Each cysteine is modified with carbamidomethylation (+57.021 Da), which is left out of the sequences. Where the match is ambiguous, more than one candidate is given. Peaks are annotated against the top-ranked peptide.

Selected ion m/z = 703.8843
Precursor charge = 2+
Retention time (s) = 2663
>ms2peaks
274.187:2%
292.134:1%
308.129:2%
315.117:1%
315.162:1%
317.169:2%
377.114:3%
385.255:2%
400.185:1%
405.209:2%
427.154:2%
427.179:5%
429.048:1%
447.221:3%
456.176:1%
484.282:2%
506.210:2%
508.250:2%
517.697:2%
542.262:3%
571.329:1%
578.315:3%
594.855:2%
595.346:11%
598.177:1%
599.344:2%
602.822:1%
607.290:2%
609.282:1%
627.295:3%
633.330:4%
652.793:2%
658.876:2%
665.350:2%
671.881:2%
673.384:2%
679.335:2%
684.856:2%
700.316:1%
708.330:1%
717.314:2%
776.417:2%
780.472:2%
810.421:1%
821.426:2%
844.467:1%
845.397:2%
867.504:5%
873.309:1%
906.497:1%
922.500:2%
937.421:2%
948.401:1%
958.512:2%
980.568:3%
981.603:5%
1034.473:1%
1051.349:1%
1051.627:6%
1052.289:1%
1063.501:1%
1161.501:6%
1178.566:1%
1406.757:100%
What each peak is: 385.26 y3+ +PLR, 780.47 y7+, 867.50 y8+ +S, 1051.63 y10+ +AI, 594.86 y11++ +H, 427.18 b4+, 627.30 b6+ +IS, 609.28 b6-H2O+, 844.47 b9-CH4SO+, 958.51 b10-CH4SO+, 671.88 prec-CH4SO++, 1406.76 prec+
Putative peptide: M(+15.99)AHAISPIANPLR (confidence 90%)
Modified residues: oxidation on M1
Formula: C61H103N19O17S
Calculated monoisotopic mass: 1405.7500 Da
Error: +2.9 ppm
Matched intensity: 54%
Bonds covered: 6 of 12
Protein: Large ribosomal subunit protein uL29 (rpmC, A5FMZ2)
Protein positions: 30-42
Order not shown by the fragments: M1-A2, P7-N10, P11-R13

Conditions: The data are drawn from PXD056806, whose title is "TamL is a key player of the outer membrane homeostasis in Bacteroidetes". The material is from Flavobacterium johnsoniae. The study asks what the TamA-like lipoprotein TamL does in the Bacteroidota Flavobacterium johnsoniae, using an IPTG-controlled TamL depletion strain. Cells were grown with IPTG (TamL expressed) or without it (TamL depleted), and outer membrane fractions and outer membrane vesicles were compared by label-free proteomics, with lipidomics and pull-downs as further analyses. Proteolytic enzyme: trypsin. What were the spectra measured on? timsTOF Pro.